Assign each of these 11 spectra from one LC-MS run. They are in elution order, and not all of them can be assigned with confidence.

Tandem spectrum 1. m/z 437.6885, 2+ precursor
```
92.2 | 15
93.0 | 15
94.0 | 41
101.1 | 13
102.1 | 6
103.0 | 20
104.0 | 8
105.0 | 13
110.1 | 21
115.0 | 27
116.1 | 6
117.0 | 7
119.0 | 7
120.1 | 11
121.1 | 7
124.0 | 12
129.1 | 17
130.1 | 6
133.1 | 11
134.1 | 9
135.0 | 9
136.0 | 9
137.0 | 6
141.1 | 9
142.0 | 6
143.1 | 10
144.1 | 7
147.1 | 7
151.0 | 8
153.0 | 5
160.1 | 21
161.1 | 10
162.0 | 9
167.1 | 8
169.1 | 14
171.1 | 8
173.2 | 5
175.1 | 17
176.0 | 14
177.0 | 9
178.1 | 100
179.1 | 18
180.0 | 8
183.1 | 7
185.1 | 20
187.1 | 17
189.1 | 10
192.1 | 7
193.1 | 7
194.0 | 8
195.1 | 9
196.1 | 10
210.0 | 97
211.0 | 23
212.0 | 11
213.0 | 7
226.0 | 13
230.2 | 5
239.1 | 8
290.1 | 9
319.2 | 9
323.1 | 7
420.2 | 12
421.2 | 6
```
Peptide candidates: none found

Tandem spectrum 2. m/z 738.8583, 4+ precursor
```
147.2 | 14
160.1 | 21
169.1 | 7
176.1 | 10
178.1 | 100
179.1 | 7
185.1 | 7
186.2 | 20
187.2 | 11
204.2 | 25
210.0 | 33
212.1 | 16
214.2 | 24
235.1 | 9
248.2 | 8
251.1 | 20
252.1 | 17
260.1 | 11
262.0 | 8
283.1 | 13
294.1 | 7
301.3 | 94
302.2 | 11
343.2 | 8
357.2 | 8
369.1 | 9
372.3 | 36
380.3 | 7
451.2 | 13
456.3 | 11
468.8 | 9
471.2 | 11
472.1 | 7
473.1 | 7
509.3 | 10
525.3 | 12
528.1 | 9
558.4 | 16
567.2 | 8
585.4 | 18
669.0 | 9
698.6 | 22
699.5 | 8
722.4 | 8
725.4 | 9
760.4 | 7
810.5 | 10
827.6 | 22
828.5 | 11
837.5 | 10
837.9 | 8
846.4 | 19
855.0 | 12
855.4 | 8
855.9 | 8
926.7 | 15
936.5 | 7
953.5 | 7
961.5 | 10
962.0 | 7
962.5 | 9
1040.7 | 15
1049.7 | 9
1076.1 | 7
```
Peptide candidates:
1. NHKEEM[Carbamidomethyl]SQLTGQNSGDVNVEINVAPGK (prob. 0.30)
2. NHKEE[Carbamidomethyl]MSQLTGQNSGDVNVEINVAPGK (prob. 0.20)
3. NHKEEMSQLTGQNSGD[Carbamidomethyl]VNVEINVAPGK (prob. 0.15)
4. another sequence or form (prob. 0.35)
The site of the modification is ambiguous.
Annotation for the leading candidate:
147.2 → y1
204.2 → y2
301.3 → y3
372.3 → y4
585.4 → y6
698.6 → y7
827.6 → y8
926.7 → y9
1040.7 → y10
380.3 → b3
509.3 → b4
186.2 → y2-H2O
810.5 → y8-NH3
235.1 → b2-NH3
699.5 → y7 isotope
828.5 → y8 isotope

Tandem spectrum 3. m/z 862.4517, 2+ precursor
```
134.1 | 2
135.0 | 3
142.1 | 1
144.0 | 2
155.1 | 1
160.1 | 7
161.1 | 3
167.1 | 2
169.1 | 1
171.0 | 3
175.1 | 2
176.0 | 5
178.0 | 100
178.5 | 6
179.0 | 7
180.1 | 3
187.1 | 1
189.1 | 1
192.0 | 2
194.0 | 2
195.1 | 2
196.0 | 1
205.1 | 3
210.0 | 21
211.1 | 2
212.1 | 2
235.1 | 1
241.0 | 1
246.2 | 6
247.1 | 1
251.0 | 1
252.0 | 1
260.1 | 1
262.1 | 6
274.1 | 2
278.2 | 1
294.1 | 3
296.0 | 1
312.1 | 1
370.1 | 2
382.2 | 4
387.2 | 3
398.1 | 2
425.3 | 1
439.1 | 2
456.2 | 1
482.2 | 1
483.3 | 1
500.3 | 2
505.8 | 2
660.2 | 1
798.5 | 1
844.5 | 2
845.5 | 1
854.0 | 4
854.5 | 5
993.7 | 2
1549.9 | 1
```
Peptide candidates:
1. RVGGLEEEPESVGPLR (prob. 0.65)
2. another sequence or form (prob. 0.35)
Annotation:
175.1 → y1
854.5 → y8
370.1 → b4

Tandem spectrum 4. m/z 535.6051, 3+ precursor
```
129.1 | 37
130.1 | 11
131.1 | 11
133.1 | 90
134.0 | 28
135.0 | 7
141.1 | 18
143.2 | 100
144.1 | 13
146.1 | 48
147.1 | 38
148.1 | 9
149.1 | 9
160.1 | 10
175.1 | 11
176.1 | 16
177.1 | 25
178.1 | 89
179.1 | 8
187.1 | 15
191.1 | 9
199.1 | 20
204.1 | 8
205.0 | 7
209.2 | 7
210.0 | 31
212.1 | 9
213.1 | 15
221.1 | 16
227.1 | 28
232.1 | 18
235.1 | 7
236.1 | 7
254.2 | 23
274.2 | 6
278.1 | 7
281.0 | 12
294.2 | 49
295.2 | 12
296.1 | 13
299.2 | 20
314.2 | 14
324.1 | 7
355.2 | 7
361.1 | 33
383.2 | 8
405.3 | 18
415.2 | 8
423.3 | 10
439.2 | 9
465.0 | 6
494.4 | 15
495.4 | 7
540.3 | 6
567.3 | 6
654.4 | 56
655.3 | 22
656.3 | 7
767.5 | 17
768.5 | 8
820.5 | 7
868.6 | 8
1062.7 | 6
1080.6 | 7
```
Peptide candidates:
1. [Carbamidomethyl]-LKPEPDTLC[Carbamidomethyl]AEFK (prob. 0.70)
2. another sequence or form (prob. 0.30)
Annotation:
294.2 → y2
423.3 → y3
494.4 → y4
654.4 → y5
767.5 → y6
868.6 → y7
1080.6 → y9
299.2 → b2
129.1 → y1-H2O
405.3 → y3-H2O
820.5 → b7-H2O
143.2 → a1
495.4 → y4 isotope
655.3 → y5 isotope
768.5 → y6 isotope

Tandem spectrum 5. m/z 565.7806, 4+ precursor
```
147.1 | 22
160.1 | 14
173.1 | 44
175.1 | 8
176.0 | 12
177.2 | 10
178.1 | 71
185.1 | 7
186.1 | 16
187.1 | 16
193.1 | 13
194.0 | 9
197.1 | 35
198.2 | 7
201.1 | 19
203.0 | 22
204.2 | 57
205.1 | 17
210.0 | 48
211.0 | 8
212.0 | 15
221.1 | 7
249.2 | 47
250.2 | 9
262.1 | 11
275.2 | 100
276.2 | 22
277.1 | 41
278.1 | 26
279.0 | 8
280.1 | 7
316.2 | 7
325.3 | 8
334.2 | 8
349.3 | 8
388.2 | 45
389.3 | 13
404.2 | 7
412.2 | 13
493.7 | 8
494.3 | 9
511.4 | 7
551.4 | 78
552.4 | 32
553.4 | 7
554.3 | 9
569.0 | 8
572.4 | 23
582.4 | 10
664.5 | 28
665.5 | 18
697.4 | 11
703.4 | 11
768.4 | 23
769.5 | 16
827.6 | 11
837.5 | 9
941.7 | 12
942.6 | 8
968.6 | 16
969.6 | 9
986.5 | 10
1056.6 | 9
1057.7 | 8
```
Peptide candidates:
1. GFGVENPVLPESPPASMSSVMK (prob. 0.80)
2. another sequence or form (prob. 0.20)
Annotation:
147.1 → y1
551.4 → y5
262.1 → b3
187.1 → b2-H2O
552.4 → y5 isotope

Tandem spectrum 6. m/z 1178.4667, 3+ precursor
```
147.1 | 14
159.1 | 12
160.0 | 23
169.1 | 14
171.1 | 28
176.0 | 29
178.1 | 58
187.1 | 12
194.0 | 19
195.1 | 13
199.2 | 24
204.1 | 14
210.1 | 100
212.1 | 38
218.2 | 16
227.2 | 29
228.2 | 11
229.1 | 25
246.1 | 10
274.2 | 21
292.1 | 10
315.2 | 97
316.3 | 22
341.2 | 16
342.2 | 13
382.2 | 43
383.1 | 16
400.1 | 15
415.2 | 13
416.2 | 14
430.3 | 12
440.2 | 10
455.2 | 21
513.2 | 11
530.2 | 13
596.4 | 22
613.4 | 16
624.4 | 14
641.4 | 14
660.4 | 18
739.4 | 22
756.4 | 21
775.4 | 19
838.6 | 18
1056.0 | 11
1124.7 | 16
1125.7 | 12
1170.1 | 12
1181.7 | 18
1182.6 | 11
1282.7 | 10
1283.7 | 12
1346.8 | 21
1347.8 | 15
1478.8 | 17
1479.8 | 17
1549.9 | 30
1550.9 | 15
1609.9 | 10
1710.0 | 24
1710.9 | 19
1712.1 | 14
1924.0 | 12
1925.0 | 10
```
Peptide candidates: no reliable match

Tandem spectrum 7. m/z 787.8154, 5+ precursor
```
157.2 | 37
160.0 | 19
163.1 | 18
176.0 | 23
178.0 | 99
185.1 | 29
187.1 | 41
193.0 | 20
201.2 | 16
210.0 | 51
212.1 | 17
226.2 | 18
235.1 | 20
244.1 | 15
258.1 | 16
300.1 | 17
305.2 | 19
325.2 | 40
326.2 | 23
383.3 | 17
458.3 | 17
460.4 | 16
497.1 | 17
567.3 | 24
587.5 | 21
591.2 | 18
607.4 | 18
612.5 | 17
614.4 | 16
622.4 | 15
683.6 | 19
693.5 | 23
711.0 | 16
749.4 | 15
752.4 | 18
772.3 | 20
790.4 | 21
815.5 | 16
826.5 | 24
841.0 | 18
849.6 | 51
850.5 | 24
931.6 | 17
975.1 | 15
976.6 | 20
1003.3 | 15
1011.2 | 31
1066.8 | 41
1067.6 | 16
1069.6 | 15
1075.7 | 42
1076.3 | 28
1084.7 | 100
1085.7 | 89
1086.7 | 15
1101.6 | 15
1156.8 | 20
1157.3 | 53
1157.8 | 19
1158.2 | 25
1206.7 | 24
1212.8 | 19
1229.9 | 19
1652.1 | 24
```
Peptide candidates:
1. MATPNRPWMGLLLLGVLGVLQTPAPTEAALQPSFEES (prob. 0.60)
2. another sequence or form (prob. 0.40)
Annotation:
235.1 → y2
826.5 → b15^2+
1066.8 → b20^2+
185.1 → b2-H2O
383.3 → b4-H2O
497.1 → b5-H2O

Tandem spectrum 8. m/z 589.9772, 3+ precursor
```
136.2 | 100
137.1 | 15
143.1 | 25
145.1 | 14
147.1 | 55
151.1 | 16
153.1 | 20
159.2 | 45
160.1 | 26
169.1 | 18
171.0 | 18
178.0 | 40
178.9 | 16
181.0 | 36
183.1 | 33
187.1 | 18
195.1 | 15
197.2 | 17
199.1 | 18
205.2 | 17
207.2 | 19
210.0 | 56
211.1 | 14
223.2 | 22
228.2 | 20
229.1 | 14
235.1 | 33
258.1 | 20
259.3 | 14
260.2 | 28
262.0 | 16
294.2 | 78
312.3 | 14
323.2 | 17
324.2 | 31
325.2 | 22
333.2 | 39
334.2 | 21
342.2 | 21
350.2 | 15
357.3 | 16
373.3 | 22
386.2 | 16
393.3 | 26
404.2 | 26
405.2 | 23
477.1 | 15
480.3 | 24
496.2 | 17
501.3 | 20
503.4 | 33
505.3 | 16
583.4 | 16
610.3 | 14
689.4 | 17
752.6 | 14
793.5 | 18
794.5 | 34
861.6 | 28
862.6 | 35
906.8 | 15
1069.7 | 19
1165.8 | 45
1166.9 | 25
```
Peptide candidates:
1. [Carbamyl]-HIVSEQGITAWVAWK (prob. 0.90)
Calculated monoisotopic mass: 1766.9104 Da
Annotation:
147.1 → y1
333.2 → y2
404.2 → y3
503.4 → y4
689.4 → y5
861.6 → y7
181.0 → b1
294.2 → b2
393.3 → b3
197.2 → b3^2+
480.3 → b4
386.2 → y3-H2O
153.1 → a1
794.5 → y14^2+ or b7
159.2 → imm W

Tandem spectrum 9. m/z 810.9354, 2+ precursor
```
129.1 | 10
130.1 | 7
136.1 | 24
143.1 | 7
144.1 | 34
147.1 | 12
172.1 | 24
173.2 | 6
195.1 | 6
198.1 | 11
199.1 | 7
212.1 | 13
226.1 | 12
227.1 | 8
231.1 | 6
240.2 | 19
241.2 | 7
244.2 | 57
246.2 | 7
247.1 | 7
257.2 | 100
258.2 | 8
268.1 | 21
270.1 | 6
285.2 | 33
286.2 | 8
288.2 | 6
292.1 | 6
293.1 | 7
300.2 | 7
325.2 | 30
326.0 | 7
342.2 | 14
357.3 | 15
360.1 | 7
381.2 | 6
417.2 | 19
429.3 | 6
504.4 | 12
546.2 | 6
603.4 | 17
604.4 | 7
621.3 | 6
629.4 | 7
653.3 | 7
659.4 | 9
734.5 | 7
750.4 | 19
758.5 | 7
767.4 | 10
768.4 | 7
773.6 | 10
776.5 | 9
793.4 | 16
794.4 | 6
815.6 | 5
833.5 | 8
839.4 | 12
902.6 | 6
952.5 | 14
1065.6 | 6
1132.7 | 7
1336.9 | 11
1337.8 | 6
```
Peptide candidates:
1. [Carbamidomethyl]-NLGFTEEGIVFLPK (prob. 0.85)
2. another sequence or form (prob. 0.15)
Calculated monoisotopic mass: 1619.8559 Da
Annotation:
147.1 → y1
244.2 → y2
357.3 → y3
504.4 → y4
603.4 → y5
773.6 → y7
902.6 → y8
1132.7 → y10
1336.9 → y12
172.1 → b1
285.2 → b2
342.2 → b3
129.1 → y1-H2O
226.1 → y2-H2O
268.1 → b2-NH3
325.2 → b3-NH3
144.1 → a1
257.2 → a2
604.4 → y5 isotope
1337.8 → y12 isotope

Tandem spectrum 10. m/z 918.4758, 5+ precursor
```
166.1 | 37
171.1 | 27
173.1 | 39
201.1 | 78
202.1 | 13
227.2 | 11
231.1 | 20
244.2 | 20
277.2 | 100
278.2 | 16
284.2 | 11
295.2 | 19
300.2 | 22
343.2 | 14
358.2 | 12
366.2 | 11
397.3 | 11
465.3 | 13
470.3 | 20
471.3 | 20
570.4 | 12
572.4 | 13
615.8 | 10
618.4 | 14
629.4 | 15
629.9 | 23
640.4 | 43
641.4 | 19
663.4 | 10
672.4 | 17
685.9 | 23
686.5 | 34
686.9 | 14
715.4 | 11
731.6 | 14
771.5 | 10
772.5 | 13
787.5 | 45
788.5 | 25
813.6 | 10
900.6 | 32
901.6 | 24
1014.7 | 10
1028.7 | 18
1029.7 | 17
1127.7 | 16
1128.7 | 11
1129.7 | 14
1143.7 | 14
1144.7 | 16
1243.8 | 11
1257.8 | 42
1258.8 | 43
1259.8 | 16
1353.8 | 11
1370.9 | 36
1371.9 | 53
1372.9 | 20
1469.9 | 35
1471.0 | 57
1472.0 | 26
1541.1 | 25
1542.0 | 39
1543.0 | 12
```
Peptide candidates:
1. ADRTRPVPGGTTVLVELTPDIHIC[Carbamidomethyl]GLC[Carbamidomethyl]KQQFNNLDAFVAHK (prob. 0.55)
2. another sequence or form (prob. 0.45)
Annotation:
284.2 → y2
672.4 → y6
787.5 → y7
900.6 → y8
1014.7 → y9
1469.9 → y25^2+
343.2 → b3
572.4 → a5
788.5 → y7 isotope

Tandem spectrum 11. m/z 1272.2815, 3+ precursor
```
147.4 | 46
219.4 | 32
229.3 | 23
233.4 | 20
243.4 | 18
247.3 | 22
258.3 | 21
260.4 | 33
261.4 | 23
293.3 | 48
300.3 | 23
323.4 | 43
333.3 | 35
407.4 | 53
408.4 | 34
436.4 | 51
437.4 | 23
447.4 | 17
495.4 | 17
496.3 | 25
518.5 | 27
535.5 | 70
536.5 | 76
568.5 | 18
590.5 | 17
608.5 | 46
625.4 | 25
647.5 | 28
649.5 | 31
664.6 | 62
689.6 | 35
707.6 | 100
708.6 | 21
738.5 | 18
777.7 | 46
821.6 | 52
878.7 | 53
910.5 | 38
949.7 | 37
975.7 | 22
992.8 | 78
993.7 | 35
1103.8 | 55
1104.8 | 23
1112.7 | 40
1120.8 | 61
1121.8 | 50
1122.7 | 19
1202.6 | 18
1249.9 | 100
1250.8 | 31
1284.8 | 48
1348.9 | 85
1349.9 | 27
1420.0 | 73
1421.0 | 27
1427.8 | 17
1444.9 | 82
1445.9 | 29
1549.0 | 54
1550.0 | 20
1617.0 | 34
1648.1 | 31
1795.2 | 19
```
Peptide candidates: no peptide assigned

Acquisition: Digestion was done with trypsin. Tandem mass spectra were obtained by HCD. Expect fragment mass errors of up to 0.5 m/z.